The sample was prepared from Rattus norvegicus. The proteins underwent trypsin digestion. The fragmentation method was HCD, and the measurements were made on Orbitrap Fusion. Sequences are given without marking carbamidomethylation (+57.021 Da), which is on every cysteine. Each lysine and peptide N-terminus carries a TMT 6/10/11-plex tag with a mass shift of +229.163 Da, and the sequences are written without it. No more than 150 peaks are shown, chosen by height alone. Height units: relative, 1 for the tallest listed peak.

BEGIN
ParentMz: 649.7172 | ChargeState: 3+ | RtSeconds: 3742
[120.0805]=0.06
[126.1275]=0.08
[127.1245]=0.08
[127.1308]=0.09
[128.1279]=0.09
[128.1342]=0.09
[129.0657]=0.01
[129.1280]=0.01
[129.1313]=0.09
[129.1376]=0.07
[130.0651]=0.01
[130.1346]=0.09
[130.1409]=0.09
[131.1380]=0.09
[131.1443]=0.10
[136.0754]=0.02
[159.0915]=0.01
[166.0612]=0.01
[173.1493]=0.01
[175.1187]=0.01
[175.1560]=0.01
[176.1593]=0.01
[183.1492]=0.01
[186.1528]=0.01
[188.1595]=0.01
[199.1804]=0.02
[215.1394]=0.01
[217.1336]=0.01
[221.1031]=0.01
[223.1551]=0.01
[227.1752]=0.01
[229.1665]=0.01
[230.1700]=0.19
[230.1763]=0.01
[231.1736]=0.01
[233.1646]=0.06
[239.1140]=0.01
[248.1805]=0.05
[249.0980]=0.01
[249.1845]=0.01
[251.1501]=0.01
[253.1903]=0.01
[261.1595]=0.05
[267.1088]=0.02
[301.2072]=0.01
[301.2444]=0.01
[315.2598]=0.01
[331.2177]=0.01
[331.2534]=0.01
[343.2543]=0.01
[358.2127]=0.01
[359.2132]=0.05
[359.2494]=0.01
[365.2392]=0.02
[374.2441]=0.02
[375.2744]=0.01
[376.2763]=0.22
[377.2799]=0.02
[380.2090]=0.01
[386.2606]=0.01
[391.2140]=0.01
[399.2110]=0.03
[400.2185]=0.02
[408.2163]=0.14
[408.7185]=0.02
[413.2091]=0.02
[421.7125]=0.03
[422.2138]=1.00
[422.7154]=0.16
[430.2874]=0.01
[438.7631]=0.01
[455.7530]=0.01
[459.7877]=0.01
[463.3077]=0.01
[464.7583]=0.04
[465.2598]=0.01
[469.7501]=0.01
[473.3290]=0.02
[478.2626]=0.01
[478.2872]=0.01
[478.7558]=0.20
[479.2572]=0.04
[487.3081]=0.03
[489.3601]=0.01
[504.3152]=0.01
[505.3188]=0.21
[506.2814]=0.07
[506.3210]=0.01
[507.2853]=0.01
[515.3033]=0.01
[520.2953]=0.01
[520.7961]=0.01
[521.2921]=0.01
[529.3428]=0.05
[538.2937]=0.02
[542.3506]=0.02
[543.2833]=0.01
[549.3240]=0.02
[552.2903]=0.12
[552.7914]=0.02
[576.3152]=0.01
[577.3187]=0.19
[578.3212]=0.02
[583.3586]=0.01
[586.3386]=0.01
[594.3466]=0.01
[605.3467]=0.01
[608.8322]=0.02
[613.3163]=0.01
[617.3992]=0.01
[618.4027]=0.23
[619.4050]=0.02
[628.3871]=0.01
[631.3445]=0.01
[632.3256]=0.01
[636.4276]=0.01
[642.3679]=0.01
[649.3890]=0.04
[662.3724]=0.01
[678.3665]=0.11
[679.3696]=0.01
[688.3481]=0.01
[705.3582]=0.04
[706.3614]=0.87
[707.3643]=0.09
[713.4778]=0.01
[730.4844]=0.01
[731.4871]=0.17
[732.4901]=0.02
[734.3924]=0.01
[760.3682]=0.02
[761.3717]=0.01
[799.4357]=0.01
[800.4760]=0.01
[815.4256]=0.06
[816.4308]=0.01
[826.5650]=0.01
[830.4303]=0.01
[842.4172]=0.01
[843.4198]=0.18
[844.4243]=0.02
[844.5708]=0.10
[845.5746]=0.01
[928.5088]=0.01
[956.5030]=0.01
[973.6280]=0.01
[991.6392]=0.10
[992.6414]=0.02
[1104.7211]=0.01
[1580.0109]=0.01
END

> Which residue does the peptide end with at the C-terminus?
K (lysine).

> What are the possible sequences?
EFAEHIFLLLEK
Chance of being right: 0.99
Not ruled out: none close

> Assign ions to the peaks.
376.28 → y(1)
505.32 → y(2)
618.40 → y(3)
731.49 → y(4)
844.57 → y(5)
991.64 → y(6)
1104.72 → y(7)
359.21 → b(1)
506.28 → b(2)
577.32 → b(3)
706.36 → b(4)
843.42 → b(5)
422.21 → b(5)(2+)
956.50 → b(6)
478.76 → b(6)(2+)
552.29 → b(7)(2+)
608.83 → b(8)(2+)
359.25 → y(1)-NH3
487.31 → y(2)-H2O
713.48 → y(4)-H2O
826.57 → y(5)-H2O
973.63 → y(6)-H2O
688.35 → b(4)-H2O
413.21 → b(5)-H2O(2+)
469.75 → b(6)-H2O(2+)
543.28 → b(7)-H2O(2+)
331.22 → a(1)
478.29 → a(2)
549.32 → a(3)
678.37 → a(4)
815.43 → a(5)
928.51 → a(6)
199.18 → internal LL-CO
223.16 → internal HI-CO
227.18 → internal LL
233.16 → internal IF-CO
239.11 → internal EH-CO
249.10 → internal EH-H2O
251.15 → internal HI
261.16 → internal IF
267.11 → internal EH
374.24 → internal IFL
120.08 → immonium F
230.17 → intact tag
126.13 → tag reporter
127.12 → tag reporter
127.13 → tag reporter
128.13 → tag reporter
128.13 → tag reporter
129.13 → tag reporter
129.13 → tag reporter
129.14 → tag reporter
130.13 → tag reporter
130.14 → tag reporter
131.14 → tag reporter
131.14 → tag reporter
231.17 → intact tag M+1
377.28 → y(1) M+1
422.72 → b(5)(2+) M+1
479.26 → b(6)(2+) M+1
506.32 → y(2) M+1
507.29 → b(2) M+1
552.79 → b(7)(2+) M+1
578.32 → b(3) M+1
619.41 → y(3) M+1
679.37 → a(4) M+1
707.36 → b(4) M+1
732.49 → y(4) M+1
816.43 → a(5) M+1
844.42 → b(5) M+1
845.57 → y(5) M+1
992.64 → y(6) M+1